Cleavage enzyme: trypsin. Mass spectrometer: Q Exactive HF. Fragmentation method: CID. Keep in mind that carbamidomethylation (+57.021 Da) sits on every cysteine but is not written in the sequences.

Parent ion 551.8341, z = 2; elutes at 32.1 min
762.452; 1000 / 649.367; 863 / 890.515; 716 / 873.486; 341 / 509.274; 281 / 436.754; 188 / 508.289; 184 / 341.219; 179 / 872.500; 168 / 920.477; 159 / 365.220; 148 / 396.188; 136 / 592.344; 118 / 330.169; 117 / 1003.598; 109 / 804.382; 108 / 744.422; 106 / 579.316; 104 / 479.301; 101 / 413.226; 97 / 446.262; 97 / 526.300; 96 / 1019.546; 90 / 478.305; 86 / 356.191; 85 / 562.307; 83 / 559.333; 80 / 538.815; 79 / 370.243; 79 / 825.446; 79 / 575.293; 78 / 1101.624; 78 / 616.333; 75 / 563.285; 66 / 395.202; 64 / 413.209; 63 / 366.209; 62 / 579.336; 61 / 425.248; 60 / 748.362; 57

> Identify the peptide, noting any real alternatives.
VLQLGNIAFK
Conf.: almost certain

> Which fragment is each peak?
b3+ (341.219); int(GNIA) (356.191); y3+ (365.220); y4+ (478.305); y5+ (592.344); y6+ (649.367); y7+ (762.452); y8-NH3+ (873.486); y8+ (890.515); y9+ (1003.598)

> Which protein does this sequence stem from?
Myosin-9 (Myh9, Q8VDD5), residues 346 to 355.

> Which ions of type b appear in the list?
b3.

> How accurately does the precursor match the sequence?
Theoretical m/z = 551.8346, thus error = -0.9 ppm.

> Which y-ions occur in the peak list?
y3, y4, y5, y6, y7, y8 and y9.